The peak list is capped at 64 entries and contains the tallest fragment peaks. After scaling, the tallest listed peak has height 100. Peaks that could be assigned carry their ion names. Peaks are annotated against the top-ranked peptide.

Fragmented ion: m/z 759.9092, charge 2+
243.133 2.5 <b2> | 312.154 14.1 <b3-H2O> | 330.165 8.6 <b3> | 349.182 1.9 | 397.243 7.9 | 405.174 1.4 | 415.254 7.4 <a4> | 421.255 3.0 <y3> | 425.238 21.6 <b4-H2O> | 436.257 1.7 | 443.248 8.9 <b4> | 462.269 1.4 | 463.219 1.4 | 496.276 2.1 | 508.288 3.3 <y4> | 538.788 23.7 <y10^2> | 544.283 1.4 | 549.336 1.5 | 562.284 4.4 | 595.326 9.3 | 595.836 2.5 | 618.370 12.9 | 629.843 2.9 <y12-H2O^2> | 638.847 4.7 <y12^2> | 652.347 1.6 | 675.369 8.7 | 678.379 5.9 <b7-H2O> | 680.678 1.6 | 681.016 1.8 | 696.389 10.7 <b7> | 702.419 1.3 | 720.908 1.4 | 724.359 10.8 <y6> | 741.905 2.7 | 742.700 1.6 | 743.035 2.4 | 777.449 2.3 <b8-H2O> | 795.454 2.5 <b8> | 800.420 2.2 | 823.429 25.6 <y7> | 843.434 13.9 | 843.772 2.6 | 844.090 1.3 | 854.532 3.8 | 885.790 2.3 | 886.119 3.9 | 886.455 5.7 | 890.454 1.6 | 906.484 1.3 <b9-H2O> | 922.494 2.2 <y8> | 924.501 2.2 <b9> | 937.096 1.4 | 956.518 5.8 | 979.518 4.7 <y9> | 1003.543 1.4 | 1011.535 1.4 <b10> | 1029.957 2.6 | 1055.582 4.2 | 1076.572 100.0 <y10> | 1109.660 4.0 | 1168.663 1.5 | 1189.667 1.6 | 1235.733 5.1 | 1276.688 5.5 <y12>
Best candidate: LESLPGVVESSFVR [99%]
Chemical formula: C68H111N17O22; Monoisotopic mass: 1517.8090 Da; Precursor mass error: -3.4 ppm; Explained intensity: 67%; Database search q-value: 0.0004; Precursor neutral mass: 1517.804 Da

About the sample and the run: Peptides were generated by digestion with trypsin. Acquisition: CID on LTQ Orbitrap Velos.